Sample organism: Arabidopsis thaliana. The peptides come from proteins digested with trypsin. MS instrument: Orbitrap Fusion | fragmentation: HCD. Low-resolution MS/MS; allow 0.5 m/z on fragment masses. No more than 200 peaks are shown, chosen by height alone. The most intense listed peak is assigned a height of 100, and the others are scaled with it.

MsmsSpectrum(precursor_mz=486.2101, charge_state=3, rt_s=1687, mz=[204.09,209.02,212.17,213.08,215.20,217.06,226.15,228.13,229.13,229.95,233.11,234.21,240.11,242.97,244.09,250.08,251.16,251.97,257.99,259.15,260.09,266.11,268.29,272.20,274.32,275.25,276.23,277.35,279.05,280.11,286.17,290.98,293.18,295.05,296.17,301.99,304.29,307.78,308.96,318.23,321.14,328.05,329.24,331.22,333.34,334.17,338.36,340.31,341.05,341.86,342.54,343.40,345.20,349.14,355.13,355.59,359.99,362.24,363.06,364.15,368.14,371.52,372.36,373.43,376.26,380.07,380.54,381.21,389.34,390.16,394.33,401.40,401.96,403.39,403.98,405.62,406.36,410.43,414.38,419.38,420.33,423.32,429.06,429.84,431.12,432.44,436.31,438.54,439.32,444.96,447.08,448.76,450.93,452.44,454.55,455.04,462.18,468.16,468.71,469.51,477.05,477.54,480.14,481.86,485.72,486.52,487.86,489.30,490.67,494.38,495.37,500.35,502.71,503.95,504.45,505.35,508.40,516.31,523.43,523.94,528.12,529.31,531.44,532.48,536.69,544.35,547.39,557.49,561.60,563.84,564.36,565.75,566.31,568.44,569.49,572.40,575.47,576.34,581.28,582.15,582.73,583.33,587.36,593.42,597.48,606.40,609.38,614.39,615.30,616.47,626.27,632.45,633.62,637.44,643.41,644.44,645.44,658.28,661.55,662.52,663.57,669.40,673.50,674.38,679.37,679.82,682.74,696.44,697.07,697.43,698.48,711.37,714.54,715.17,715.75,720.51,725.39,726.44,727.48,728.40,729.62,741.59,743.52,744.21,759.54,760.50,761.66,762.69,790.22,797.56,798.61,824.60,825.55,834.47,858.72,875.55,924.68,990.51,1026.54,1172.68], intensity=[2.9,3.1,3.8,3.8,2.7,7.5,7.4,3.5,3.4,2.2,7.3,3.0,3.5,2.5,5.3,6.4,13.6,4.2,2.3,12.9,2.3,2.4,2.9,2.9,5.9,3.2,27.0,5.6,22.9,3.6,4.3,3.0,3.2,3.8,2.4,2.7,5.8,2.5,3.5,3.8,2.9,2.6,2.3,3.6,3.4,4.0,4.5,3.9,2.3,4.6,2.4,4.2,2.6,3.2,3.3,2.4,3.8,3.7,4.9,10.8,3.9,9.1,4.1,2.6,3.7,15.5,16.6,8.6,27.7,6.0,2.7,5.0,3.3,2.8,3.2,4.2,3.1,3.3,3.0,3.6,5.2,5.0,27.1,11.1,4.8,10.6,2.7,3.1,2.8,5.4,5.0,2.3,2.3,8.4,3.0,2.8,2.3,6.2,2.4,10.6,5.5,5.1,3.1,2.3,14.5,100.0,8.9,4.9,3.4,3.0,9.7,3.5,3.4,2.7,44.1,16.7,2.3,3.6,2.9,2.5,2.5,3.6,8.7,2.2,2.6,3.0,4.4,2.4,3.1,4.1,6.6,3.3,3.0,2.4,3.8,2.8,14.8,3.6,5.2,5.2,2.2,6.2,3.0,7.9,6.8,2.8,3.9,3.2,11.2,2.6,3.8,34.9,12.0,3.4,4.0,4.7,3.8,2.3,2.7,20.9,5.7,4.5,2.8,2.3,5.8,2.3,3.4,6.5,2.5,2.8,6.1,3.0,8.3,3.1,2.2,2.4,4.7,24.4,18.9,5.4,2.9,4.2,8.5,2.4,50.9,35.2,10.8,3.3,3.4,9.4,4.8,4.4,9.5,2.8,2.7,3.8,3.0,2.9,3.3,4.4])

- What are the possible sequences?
  YDTSDDQQDITR
Posterior probability: 0.99

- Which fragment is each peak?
  a2 = 251.16, y2 = 276.23, b2 = 279.05, b3 = 380.07, y3 = 389.34, y3 13C = 390.16, b8^2+ = 477.54, y4 = 504.45, y4 13C = 505.35, b5-H2O = 564.36, b5 = 582.15, y5 = 632.45, y5 13C = 633.62, y7 = 875.55, y8 = 990.51